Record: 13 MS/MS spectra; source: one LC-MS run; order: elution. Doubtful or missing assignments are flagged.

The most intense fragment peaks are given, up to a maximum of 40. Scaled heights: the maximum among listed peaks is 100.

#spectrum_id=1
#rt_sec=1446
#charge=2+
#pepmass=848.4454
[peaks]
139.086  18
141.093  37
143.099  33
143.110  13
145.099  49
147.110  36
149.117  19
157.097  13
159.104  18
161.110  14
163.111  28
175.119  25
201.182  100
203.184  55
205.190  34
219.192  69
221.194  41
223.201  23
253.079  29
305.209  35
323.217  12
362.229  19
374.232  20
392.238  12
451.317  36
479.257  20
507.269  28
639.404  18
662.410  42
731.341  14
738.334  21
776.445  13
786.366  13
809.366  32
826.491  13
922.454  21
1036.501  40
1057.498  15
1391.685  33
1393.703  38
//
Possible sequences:
1. [+304.2054]-C[+71.0371]YSGVGDTSK[+304.2054], 40%
2. other, 60%
Ion assignments: y(1) at 451.317, b(1) at 479.257, y(3) at 639.404, b(4) at 786.366, b(7) at 1057.498

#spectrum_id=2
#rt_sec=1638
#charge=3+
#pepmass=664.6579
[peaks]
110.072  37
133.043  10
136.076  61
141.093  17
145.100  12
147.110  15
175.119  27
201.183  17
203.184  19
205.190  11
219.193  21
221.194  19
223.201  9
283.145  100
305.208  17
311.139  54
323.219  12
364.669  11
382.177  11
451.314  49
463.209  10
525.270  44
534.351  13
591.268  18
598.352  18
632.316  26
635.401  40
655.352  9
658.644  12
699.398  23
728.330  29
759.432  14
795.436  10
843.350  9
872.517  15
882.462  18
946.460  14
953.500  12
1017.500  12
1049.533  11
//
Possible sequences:
1. [+304.2054]-RFYYDVDHQQC[+57.0215]R as its M+1 isotope, 99%
PTMs: an iTRAQ 8-plex tag on the N-terminus and carbamidomethylation on C11
Formula: C80[13C]7H127N26[15N]O25S
Order not fixed by the main ion series: R1-D5, Q10-C11
Ion assignments: immonium H at 110.072, immonium C(cam) at 133.043, immonium Y at 136.076, y(1) at 175.119, y(5)^2+ at 364.669, y(3) at 463.209, b(5)^2+ at 525.270, y(4) at 591.268, b(7)^2+ at 632.316, precursor-17^3+ at 658.644, y(5) at 728.330, y(6) at 843.350, b(5) at 1049.533

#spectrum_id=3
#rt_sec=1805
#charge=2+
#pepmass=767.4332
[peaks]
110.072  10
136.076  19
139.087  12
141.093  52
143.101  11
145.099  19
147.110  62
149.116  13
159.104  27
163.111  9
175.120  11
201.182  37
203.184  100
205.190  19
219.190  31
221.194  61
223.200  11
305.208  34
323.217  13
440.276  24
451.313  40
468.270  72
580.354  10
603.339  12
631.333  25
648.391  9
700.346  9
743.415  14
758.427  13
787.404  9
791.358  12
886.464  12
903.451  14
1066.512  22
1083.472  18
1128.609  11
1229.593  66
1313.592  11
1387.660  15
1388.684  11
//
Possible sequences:
1. [+304.2054]-TLEVGGGSTGVPR, 65%
2. other, 35%
Ion assignments: y(1) at 175.120, b(3) at 648.391, precursor-18^2+ at 758.427, y(9) at 787.404, y(10) at 886.464, y(12) at 1128.609

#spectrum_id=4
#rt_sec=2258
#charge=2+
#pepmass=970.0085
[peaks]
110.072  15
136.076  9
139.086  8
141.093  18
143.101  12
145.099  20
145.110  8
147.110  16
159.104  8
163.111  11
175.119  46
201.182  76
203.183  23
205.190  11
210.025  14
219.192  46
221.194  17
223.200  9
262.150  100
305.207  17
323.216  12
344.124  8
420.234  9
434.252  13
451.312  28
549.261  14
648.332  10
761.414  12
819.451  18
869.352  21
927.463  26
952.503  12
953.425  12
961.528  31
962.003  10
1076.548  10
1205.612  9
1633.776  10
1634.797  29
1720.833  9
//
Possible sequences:
1. WDK[+304.2054]EDSILVTADSR, 99%
PTMs: an iTRAQ 8-plex tag on K3
Formula: C77[13C]7H135N22[15N]O29
Mass error: +1.2 ppm
Order not fixed by the main ion series: W1-D2, K3-E4, S6-I7, T10-D12
Ion assignments: y(1) at 175.119, y(2) at 262.150, y(5) at 549.261, y(6) at 648.332, y(7) at 761.414, y(12)^2+ at 819.451, y(9) at 961.528, y(10) at 1076.548

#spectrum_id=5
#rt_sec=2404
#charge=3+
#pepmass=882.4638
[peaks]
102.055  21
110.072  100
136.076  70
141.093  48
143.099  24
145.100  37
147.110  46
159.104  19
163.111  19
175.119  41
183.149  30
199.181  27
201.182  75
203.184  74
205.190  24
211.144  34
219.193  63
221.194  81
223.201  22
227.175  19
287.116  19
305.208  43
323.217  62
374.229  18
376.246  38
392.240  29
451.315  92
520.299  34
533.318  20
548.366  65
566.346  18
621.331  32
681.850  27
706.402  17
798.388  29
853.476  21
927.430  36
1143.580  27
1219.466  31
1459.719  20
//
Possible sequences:
1. [+304.2054]-SVTNFVSAHDTN[+0.9840]SSLTIDK[+304.2054], 55%
2. [+304.2054]-SVTNFVSAHDTNSSLTIDK[+304.2054] as its M+1 isotope, 10%
3. other, 35%
Ion assignments under the best match: immonium H at 110.072, b(1) at 392.240, y(1) at 451.315, y(2) at 566.346, b(10)^2+ at 681.850, b(4) at 706.402, b(5) at 853.476

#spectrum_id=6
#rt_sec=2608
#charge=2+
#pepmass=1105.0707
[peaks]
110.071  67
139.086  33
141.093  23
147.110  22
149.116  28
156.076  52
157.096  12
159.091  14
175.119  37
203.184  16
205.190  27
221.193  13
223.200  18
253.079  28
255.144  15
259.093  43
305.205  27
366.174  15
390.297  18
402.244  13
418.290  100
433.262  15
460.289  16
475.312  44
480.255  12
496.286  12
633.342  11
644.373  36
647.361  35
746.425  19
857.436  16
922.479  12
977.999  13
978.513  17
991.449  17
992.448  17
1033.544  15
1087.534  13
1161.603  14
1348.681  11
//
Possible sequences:
1. [+304.2054]-LGPGFQEAGWQTHLQVH, 99%
PTMs: an iTRAQ 8-plex tag on the N-terminus
Formula: C94[13C]7H149N28[15N]O27
Mass error: -5.2 ppm
Order not fixed by the main ion series: P3-E7, A8-G9, W10-T12, L14-Q15
Ion assignments: immonium H at 110.071, y(1) at 156.076, immonium W at 159.091, y(2) at 255.144, y(3)-17 at 366.174, a(1) at 390.297, b(1) at 418.290, b(2) at 475.312, int(QTHL) at 480.255, y(4) at 496.286, y(5) at 633.342, b(13)^2+ at 857.436, b(15)^2+ at 977.999, b(7) at 1033.544, y(9)-18 at 1087.534, b(9) at 1161.603

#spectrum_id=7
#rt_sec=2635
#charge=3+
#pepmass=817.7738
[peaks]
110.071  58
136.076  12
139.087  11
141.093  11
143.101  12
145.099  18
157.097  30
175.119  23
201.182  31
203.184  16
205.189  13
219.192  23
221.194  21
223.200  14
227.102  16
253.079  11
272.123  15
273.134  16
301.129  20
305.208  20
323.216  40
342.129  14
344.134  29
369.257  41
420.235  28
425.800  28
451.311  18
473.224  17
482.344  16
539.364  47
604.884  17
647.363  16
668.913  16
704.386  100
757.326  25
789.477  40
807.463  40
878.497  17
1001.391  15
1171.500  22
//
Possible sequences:
1. [+304.2054]-K[+304.2054]LLNMAGIEDC[+57.0215]YTSAR as its M+1 isotope, 99%
PTMs: an iTRAQ 8-plex tag on the N-terminus, an iTRAQ 8-plex tag on K1 and carbamidomethylation on C11
Formula: C91[13C]14H176N28[15N]2O32S2
Order not fixed by the main ion series: E9-D10, C11-A15
Ion assignments: immonium Y at 136.076, y(1) at 175.119, b(1)^2+ at 369.257, b(2)^2+ at 425.800, b(3)^2+ at 482.344, b(4)^2+ at 539.364, b(5)^2+ at 604.884, b(7)^2+ at 668.913, y(6) at 757.326, y(8) at 1001.391, y(10) at 1171.500

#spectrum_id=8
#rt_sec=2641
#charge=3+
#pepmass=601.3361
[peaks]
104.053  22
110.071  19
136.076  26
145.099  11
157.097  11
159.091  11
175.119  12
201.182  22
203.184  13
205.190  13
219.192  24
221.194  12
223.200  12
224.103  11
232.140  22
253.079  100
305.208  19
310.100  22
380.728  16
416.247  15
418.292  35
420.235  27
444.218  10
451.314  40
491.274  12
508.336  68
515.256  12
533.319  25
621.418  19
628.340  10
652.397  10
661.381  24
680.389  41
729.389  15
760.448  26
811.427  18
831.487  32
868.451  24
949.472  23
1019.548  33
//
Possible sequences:
1. [+304.2054]-DLFMGPSEIGK[+304.2054], 99%
PTMs: an iTRAQ 8-plex tag on the N-terminus and an iTRAQ 8-plex tag on K11
Formula: C67[13C]14H132N18[15N]2O23S
Mass error: -2.3 ppm
Order not fixed by the main ion series: P6-E8
Ion assignments: immonium M at 104.053, whole tag at 305.208, b(1) at 420.235, y(1) at 451.314, y(2) at 508.336, b(2) at 533.319, y(3) at 621.418, a(3) at 652.397, b(3) at 680.389, b(4) at 811.427, b(5) at 868.451

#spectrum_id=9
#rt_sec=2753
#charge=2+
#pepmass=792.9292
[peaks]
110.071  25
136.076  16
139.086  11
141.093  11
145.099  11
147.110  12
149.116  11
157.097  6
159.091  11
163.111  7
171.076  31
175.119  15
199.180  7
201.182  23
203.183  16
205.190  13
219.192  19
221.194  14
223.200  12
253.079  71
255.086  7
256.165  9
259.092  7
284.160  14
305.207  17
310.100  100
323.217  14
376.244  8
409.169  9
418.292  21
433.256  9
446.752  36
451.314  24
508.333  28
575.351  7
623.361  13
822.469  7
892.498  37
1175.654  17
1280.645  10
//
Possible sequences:
1. [+304.2054]-LQEYGDLISSR, 55%
2. other, 45%
Ion assignments: immonium Y at 136.076, y(1) at 175.119, b(1) at 418.292, y(5) at 575.351

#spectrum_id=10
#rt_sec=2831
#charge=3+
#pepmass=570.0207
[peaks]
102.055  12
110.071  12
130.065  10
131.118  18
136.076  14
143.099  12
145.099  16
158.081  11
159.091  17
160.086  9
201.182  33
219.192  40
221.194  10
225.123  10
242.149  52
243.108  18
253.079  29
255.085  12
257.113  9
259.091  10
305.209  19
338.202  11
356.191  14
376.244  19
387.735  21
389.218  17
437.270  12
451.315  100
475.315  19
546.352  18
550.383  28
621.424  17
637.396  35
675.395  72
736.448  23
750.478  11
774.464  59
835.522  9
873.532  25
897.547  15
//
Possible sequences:
1. [+304.2054]-AVAEVVVN[+0.9840]AVK[+304.2054], 99%
PTMs: an iTRAQ 8-plex tag on the N-terminus, deamidation on N8 and an iTRAQ 8-plex tag on K11
Formula: C63[13C]14H134N18[15N]2O22
Mass error: +0.6 ppm
Order not fixed by the main ion series: none
Ion assignments: immonium E at 102.055, whole tag at 305.209, b(1) at 376.244, y(1) at 451.315, b(2) at 475.315, b(3) at 546.352, y(2) at 550.383, y(3) at 621.424, b(4) at 675.395, y(4) at 736.448, b(5) at 774.464, y(5) at 835.522, b(6) at 873.532

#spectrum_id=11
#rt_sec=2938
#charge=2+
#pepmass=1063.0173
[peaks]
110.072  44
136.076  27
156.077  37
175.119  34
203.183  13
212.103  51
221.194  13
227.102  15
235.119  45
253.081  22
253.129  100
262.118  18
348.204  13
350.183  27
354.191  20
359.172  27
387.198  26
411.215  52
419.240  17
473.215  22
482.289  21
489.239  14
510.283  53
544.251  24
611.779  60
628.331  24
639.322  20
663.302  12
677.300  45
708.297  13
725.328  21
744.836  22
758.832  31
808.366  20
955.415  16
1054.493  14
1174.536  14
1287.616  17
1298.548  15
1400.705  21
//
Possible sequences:
1. [+304.2054]-YVFIEDVTMTSGSESR, 65%
2. other, 35%
Ion assignments: immonium Y at 136.076, y(1) at 175.119, y(9) at 955.415, y(10) at 1054.493, y(12) at 1298.548

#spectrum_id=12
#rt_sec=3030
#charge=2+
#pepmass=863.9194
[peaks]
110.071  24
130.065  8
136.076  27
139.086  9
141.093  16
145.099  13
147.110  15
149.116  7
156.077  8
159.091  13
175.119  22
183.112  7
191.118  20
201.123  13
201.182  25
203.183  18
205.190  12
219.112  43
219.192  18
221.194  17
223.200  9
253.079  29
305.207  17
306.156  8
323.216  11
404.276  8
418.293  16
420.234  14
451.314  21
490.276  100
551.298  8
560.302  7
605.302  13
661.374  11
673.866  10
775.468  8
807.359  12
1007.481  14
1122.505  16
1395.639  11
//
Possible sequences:
1. FAISSVDSLSDDPFAR, 99%
PTMs: none
Formula: C76H115N19O27
Mass error: +1.9 ppm
Order not fixed by the main ion series: F1-A2, S4-V6, S8-L9, S10-D11, P13-A15
Ion assignments: y(1) at 175.119, a(2) at 191.118, b(2) at 219.112, y(4) at 490.276, y(5) at 605.302, y(7) at 807.359, y(9) at 1007.481, y(10) at 1122.505, y(13) at 1395.639

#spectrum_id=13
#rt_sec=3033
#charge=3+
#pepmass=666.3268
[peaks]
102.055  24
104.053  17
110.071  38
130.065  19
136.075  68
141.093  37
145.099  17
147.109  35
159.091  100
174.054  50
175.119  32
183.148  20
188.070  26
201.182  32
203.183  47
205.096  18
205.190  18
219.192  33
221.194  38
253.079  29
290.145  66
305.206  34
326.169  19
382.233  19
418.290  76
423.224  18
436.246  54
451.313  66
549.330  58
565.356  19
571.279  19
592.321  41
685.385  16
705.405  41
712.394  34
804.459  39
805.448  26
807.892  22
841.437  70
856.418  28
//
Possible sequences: no reliable match

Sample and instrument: The biological source of the sample is Penaeus vannamei. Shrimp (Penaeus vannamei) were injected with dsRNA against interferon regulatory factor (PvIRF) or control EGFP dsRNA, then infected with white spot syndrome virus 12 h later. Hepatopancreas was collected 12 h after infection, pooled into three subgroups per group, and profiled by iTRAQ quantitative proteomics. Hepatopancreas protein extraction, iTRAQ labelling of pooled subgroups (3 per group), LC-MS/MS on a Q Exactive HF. Recorded for this sample: material: hepatopancreas; treatment: white spot syndrome virus infection; time: 12 h post infection. Cleavage enzyme: trypsin. Spectra from Q Exactive HF.